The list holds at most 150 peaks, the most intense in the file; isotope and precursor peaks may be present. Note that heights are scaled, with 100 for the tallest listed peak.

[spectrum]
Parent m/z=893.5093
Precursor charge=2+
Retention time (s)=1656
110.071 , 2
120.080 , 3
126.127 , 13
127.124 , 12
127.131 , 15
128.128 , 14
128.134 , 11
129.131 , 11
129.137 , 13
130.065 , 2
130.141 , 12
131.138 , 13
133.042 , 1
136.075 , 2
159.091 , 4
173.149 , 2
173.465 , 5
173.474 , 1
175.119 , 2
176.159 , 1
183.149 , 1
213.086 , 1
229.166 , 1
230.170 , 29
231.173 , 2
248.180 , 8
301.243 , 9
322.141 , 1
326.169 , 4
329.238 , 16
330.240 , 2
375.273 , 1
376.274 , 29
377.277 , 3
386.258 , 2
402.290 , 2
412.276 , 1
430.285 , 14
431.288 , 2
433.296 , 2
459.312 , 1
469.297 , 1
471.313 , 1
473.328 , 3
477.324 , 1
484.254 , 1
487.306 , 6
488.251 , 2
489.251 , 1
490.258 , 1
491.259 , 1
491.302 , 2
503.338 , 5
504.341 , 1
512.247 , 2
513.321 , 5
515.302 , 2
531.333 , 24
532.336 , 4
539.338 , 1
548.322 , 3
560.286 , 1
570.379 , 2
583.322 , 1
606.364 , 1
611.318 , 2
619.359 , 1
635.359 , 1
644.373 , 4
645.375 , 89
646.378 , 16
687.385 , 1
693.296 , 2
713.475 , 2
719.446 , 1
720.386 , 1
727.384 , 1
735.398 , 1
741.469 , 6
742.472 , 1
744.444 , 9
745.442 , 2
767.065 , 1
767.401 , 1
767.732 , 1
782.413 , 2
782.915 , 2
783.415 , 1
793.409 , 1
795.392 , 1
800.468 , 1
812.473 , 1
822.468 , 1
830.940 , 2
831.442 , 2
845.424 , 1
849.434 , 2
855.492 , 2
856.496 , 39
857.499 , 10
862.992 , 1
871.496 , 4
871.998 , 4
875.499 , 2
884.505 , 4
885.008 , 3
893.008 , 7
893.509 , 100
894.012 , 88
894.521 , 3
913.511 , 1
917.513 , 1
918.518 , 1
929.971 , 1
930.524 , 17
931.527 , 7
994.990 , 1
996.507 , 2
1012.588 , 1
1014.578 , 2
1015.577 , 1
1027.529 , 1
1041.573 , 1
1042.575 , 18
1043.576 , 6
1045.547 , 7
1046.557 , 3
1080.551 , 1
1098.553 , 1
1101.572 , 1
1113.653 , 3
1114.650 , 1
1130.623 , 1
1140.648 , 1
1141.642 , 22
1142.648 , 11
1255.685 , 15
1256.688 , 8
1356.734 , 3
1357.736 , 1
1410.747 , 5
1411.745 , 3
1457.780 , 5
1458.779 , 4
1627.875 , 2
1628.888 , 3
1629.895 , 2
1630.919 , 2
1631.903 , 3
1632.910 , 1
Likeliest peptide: (+229.16)-VTTPIN(+0.98)WVPGDK(+229.16)
ID confidence: secure
Alternative assignments: -
Calculated monoisotopic mass: 1785.0078 Da
Precursor error: -2.1 ppm
Explained intensity: 84%
Cleavages seen: 10 of 11
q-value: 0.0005
Precursor neutral mass: 1785.004 Da
Stretches of unproven order: P4-I5
Labelled peaks: 376.27 [y(1)] | 491.30 [y(2)] | 548.32 [y(3)] | 645.38 [y(4)] | 744.44 [y(5)] | 930.52 [y(6)] | 1045.55 [y(7)] | 1255.69 [y(9)] | 1356.73 [y(10)] | 1457.78 [y(11)] | 329.24 [b(1)] | 430.29 [b(2)] | 531.33 [b(3)] | 741.47 [b(5)] | 856.50 [b(6)] | 1042.58 [b(7)] | 1141.64 [b(8)] | 1410.75 [b(11)] | 1027.53 [y(7)-H2O] | 720.39 [y(11)-H2O++] | 412.28 [b(2)-H2O] | 513.32 [b(3)-H2O] | 301.24 [a(1)] | 402.29 [a(2)] | 503.34 [a(3)] | 713.48 [a(5)] | 1014.58 [a(7)] | 1113.65 [a(8)] | 884.51 [precursor-H2O++] | 893.51 [precursor++] | 326.17 [int(PIN(+0.98))] | 512.25 [int(PIN(+0.98)W)] | 611.32 [int(PIN(+0.98)WV)] | 159.09 [immonium W] | 230.17 [whole tag] | 126.13 [reporter] | 127.12 [reporter] | 127.13 [reporter] | 128.13 [reporter] | 128.13 [reporter] | 129.13 [reporter] | 129.14 [reporter] | 130.14 [reporter] | 131.14 [reporter] | 231.17 [whole tag isotope] | 330.24 [b(1) isotope] | 377.28 [y(1) isotope] | 431.29 [b(2) isotope] | 504.34 [a(3) isotope] | 532.34 [b(3) isotope] | 646.38 [y(4) isotope] | 742.47 [b(5) isotope] | 745.44 [y(5) isotope] | 857.50 [b(6) isotope] | 885.01 [precursor-H2O++ isotope] | 894.01 [precursor++ isotope] | 894.52 [precursor++ 2nd isotope] | 931.53 [y(6) isotope] | 1015.58 [a(7) isotope] | 1043.58 [b(7) isotope] | 1046.56 [y(7) isotope] | 1114.65 [a(8) isotope] | 1142.65 [b(8) isotope] | 1256.69 [y(9) isotope] | 1357.74 [y(10) isotope] | 1411.75 [b(11) isotope] | 1458.78 [y(11) isotope]

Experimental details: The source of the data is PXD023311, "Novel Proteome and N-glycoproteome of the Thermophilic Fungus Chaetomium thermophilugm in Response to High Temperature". Taxon: Thermochaetoides thermophila. Recorded for this sample: strain: CGMCC 3.17990; material: mycelium; medium: CCM medium; time: 3 days growth; temperature: 30, 50 and 55 °C mixed in one TMT set; fraction: 5. The proteins were cleaved with trypsin. Fragment spectra were generated by HCD and measured on Q Exactive Plus.